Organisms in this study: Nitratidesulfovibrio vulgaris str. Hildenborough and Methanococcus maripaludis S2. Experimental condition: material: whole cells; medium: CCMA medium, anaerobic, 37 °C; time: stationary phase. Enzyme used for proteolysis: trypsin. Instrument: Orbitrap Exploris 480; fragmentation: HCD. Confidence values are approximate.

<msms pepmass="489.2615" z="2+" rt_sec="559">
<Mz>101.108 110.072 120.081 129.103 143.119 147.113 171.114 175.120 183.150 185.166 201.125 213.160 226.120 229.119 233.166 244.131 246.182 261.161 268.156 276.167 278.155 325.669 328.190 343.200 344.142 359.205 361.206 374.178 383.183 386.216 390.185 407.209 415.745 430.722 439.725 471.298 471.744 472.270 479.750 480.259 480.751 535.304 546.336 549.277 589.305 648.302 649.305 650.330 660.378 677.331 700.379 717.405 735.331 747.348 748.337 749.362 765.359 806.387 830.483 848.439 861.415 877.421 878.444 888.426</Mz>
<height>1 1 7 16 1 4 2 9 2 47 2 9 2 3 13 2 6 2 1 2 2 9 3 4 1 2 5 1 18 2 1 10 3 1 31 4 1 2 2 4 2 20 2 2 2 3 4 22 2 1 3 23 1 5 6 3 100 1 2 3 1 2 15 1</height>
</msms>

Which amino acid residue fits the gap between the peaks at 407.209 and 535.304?
A gap of 128.095 fits lysine (K), residue mass 128.095.

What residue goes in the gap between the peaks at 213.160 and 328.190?
The step is 115.030; aspartate (D) has residue mass 115.027 and matches it.

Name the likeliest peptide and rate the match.
VIDDKMTR 0.99

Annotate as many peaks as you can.
y1 175.12, y2 276.17, y3 407.21, y4 535.30, y4^2 268.16, y5 650.33, y5^2 325.67, y6 765.36, y6^2 383.18, y7 878.44, y7^2 439.73, b2 213.16, b3 328.19, y3-17 390.19, y6-18 747.35, y6-17 748.34, y6-18^2 374.18, y7-17 861.42, y7-18^2 430.72, a2 185.17, p-18^2 480.26, p-17^2 480.75, int(ID-28) 201.13, int(ID) 229.12, int(DK) 244.13, Imm-K 101.11
Likely co-fragmented peptide: FIGNGVSRK, charge 2, m/z 489.28; its peaks: y1 147.11, b2 261.16, y5 546.34, y6 660.38, y7 717.41, y8 830.48